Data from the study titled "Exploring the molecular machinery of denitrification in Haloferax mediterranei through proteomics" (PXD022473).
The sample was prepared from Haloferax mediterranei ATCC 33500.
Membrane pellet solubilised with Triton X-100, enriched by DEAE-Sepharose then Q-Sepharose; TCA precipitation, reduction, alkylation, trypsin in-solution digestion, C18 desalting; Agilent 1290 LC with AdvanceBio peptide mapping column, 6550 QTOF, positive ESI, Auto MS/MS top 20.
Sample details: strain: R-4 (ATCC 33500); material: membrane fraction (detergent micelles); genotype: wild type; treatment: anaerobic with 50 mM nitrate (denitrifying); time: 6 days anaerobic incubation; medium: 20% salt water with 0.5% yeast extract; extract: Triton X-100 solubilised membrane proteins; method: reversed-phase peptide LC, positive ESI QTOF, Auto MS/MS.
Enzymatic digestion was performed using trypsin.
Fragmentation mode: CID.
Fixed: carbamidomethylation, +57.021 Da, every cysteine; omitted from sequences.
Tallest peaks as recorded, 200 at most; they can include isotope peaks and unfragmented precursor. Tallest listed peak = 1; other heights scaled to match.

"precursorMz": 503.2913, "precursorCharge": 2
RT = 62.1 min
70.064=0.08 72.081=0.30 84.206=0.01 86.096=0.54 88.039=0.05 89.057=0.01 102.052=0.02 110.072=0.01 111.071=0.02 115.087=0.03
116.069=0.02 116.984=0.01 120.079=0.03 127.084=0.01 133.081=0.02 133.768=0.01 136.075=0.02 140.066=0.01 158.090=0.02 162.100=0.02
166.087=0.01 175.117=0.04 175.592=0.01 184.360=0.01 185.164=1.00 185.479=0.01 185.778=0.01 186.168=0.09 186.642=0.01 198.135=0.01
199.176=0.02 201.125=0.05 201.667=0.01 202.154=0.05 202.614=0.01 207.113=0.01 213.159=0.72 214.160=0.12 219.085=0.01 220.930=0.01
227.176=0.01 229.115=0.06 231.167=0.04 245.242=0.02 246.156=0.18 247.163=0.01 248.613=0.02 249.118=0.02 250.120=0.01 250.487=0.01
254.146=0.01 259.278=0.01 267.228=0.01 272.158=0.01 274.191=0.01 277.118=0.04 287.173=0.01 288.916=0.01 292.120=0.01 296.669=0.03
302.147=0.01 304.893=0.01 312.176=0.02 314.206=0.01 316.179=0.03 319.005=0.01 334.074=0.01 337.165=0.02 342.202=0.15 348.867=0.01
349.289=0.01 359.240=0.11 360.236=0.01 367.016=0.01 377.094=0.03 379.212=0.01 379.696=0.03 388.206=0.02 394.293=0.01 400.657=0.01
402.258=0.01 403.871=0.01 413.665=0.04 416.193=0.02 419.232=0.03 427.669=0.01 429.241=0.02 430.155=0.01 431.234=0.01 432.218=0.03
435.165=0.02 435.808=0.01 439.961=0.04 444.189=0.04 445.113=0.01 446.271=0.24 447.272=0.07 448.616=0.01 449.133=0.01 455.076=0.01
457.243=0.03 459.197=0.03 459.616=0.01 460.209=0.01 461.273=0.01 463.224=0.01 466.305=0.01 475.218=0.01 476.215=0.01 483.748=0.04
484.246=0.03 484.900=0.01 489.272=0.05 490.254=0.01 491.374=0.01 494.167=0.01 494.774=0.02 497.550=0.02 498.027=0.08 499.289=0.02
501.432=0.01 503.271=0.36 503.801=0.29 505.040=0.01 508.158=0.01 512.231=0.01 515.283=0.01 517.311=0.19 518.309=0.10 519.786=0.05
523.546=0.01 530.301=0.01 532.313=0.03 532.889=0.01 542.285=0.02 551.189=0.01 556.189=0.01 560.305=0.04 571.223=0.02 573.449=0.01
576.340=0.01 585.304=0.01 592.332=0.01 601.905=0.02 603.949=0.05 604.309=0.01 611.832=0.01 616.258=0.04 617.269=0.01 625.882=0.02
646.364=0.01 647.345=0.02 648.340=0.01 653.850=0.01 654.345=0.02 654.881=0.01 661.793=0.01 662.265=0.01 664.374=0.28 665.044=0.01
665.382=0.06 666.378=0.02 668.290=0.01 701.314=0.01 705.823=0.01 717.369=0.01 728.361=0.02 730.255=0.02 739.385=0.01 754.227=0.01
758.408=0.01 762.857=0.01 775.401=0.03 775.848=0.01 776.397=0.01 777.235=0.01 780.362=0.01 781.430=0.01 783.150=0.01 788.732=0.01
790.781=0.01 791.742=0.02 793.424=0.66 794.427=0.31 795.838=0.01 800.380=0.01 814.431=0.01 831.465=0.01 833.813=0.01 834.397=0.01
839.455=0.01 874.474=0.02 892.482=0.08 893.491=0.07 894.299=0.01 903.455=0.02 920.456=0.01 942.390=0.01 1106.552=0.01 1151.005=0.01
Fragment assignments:
* 175.117 = y1 +R
* 246.156 = y2 +A
* 359.240 = y3 +L
* 446.271 = y4 +S
* 517.311 = y5 +A
* 664.374 = y6 +F
* 793.424 = y7 +E
* 892.482 = y8 +V
* 213.159 = b2 +LV
* 342.202 = b3 +E
* 489.272 = b4 +F
* 560.305 = b5 +A
* 647.345 = b6 +S
* 831.465 = b8 +LA
* 158.090 = y1-NH3
* 429.241 = y4-NH3
* 499.289 = y5-H2O
* 646.364 = y6-H2O
* 775.401 = y7-H2O
* 388.206 = y7-H2O(2+)
* 874.474 = y8-H2O
* 185.164 = a2
* 314.206 = a3
* 461.273 = a4
* 532.313 = a5
* 494.774 = precursor-NH3(2+)
* 201.125 = internal SL
* 272.158 = internal ASL
* 277.118 = internal EF
* 419.232 = internal FASL
* 72.081 = immonium V
* 86.096 = immonium L/I
* 120.079 = immonium F
* 186.168 = a2+i
* 214.160 = b2+i
* 447.272 = y4+i
* 665.382 = y6+i
* 776.397 = y7-H2O+i
* 794.427 = y7+i
* 893.491 = y8+i
Likeliest peptide: LVEFASLAR (high, 99%)
Mods: none
Precursor error: +2.5 ppm
Intensity explained: 65%
Cleavages seen: 8 of 8
From protein: Uncharacterized protein (HFX_2180, I3R6K9)
Protein's organism: Haloferax mediterranei
Order not shown by the fragments: none